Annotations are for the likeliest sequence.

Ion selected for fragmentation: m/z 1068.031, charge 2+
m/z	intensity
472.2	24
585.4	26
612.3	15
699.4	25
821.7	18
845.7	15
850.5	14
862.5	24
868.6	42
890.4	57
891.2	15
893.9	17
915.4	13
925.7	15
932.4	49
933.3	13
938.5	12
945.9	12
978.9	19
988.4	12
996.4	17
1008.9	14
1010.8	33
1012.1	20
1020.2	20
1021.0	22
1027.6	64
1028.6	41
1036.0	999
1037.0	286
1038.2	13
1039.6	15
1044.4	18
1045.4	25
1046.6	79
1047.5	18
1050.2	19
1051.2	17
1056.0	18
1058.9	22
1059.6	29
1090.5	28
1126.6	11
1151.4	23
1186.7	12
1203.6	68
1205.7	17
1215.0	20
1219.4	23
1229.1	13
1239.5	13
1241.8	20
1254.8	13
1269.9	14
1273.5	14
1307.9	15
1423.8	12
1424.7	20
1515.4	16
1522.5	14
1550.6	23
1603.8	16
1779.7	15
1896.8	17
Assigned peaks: b7 1203.6 | y10-H2O 1027.6 | y9 932.4 | y10-H2O isotope 1028.6 | b6 1090.5 | b3 585.4 | y10 1045.4 | b4 699.4 | b2 472.2 | b5 862.5 | y13 1550.6 | precursor-H2O++ 1058.9 | b11 1603.8 | y9 isotope 933.3
Best candidate: [+229.1629]-LELNYC[+125.0477]IPM[+15.9949]GVQGGDR, 0.90
Cleavages seen: 7 of 15; Protein's organism: Mus musculus; Observed mass: 2134.047 Da; Order not fixed by the main ion series: L1-E2, P8-V11, Q12-R16

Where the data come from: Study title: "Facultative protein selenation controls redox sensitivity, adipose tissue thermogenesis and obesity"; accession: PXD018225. The analysed material came from Mus musculus. Digested with trypsin. The mass spectrometer used was LTQ Orbitrap Velos, with CID as the fragmentation method. Fragments were measured at unit resolution, so match them within 0.5 m/z.